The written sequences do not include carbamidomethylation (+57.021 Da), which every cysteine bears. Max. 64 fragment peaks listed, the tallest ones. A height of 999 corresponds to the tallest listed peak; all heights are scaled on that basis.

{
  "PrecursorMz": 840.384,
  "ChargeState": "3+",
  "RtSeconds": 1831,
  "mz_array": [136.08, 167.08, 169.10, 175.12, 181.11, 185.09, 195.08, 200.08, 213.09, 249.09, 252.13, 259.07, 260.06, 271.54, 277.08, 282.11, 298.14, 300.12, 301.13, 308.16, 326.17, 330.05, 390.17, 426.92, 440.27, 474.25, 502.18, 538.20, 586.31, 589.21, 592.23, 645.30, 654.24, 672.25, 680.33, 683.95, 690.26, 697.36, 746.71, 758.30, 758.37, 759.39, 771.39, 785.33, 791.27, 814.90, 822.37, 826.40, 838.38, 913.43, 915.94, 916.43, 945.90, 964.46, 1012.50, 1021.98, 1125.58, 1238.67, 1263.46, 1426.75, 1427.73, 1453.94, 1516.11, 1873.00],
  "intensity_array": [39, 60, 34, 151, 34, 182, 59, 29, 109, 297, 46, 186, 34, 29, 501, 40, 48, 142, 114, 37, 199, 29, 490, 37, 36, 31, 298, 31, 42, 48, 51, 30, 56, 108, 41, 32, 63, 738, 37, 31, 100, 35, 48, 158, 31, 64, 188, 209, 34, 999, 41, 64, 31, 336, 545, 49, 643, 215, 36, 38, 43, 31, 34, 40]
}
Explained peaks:
int. PS-H2O	167.08
y1	175.12
int. PS	185.09
b2-CH4SO	213.09
a2	249.09
b2-H2O	259.07
b2	277.08
int. SDP-H2O	282.11
int. SDP	300.12
b3-CH4SO	326.17
b3	390.17
y3	440.27
int. PSDSD	502.18
int. PSDSDS	589.21
b5	592.23
y5-NH3	680.33
y5	697.36
b7-H2O	758.30
y13(2+)	771.39
y14(2+)	814.90
y6	826.40
y7	913.43
y16(2+)	915.94
y17(2+)	964.46
y8	1012.50
y18(2+)	1021.98
y9	1125.58
y10	1238.67
b12-H2O	1263.46
y12	1426.75
Peptide: M(+15.99)ELSDPSDSDSTILVSEPCHKR, high
Calculated mass: 2518.1316 Da
Cleavages seen: 16 of 21
Residues whose order the peaks leave open: M1-E2, S7-D8, S11-T12, P18-C19, H20-K21

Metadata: For digestion, trypsin was used. Analysis was carried out on Orbitrap Fusion.